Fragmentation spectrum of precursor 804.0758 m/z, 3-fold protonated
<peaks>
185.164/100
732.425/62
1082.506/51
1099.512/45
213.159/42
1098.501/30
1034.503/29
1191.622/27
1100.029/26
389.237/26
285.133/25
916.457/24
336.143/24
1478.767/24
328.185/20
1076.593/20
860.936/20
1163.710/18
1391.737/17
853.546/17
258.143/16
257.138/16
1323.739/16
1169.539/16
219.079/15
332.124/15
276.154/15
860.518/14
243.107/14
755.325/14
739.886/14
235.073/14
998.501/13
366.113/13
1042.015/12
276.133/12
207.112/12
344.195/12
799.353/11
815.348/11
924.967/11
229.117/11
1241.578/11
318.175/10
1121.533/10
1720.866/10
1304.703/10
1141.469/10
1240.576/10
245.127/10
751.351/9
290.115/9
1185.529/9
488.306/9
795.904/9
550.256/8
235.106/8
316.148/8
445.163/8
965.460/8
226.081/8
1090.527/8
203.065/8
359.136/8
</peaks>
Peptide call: VLDSFQNQSSLDSEKPFVLEK [very high, 99%]
Mods: none
Formula: C107H168N26O37
Backbone bonds with an ion: 15 of 20
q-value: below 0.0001
Source protein: 3-hydroxyisobutyryl-CoA hydrolase (HIBCH, A0A671U7J7)
Location: 225-245
Species: Sparus aurata
Order not shown by the fragments: V1-L2, N7-Q8, S13-E14, P16-F17, E20-K21
Annotation: 276.154 = y2 | 389.237 = y3 | 488.306 = y4 | 732.425 = y6 | 860.518 = y7 | 1076.593 = y9 | 1191.622 = y10 | 1304.703 = y11 | 1391.737 = y12 | 1478.767 = y13 | 739.886 = y13 2+ | 1720.866 = y15 | 860.936 = y15 2+ | 924.967 = y16 2+ | 998.501 = y17 2+ | 1042.015 = y18 2+ | 213.159 = b2 | 328.185 = b3 | 258.143 = y2-H2O | 916.457 = y16-NH3 2+ | 1090.527 = y19-H2O 2+ | 185.164 = a2 | 203.065 = internal DS | 207.112 = internal SF-CO | 229.117 = internal LD | 235.106 = internal SF | 243.107 = internal QN | 245.127 = internal PF | 276.133 = internal FQ | 316.148 = internal LDS | 344.195 = internal PFV
Probable second peptide in the scan: M[Oxidation]SMASPSVGSMFMAR [z=2] - 235.073 = b2 | 366.113 = b3 | 799.353 = y7 | 1082.506 = y10 | 1169.539 = y11 | 1240.576 = y12

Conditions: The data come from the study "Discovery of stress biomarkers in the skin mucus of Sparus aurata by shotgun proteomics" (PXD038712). Sample source (organism): Sparus aurata. Sample conditions: material: skin mucus; treatment: hypoxia. Cleaved with trypsin. Mass spectrometer used: Q Exactive.